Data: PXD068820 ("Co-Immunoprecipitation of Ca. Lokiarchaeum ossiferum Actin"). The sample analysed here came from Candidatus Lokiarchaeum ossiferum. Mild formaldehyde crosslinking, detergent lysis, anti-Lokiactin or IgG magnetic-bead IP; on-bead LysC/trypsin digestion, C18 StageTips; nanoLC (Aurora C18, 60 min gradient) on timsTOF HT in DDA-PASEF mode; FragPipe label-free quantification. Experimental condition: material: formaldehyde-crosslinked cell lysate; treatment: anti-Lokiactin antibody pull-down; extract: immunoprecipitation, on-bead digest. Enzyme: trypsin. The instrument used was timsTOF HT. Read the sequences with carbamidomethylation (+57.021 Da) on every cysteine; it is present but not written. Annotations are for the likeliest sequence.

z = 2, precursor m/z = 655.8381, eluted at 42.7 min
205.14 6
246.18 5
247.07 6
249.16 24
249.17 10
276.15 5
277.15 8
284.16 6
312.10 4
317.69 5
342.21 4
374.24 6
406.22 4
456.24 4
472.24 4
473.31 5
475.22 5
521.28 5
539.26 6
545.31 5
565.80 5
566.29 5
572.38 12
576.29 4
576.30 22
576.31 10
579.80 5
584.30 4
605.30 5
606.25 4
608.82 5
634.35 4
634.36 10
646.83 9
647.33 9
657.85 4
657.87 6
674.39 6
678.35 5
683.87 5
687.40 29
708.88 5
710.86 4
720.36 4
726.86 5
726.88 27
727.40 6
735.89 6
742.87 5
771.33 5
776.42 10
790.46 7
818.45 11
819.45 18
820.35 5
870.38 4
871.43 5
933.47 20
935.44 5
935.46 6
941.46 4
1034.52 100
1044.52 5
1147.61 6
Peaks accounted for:
| m/z | ion |
|---|---|
| 246.18 | y2 |
| 374.24 | y3 |
| 473.31 | y4 |
| 572.38 | y5 |
| 687.40 | y6 |
| 818.45 | y7 |
| 933.47 | y8 |
| 1034.52 | y9 |
| 1147.61 | y10 |
| 565.80 | y10-NH3²⁺ |
| 475.22 | b4-H2O |
| 606.25 | b5-H2O |
| 820.35 | b7-H2O |
| 249.16 | a2 |
| 646.83 | precursor-H2O²⁺ |
| 647.33 | precursor-NH3²⁺ |
Proposed peptide: YLTDMDVVQVK, confident
Modifications: none | Molecular formula: C58H95N13O19S | Explained intensity: 45% | Cleavages seen: 9 of 10 | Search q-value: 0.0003 | From protein: Inositol 2-dehydrogenase/D-chiro-inositol 3-dehydrogenase (NEF87_002885, A0ABY6HSV7) | Residues: 195-205 | Neutral mass: 1309.662 Da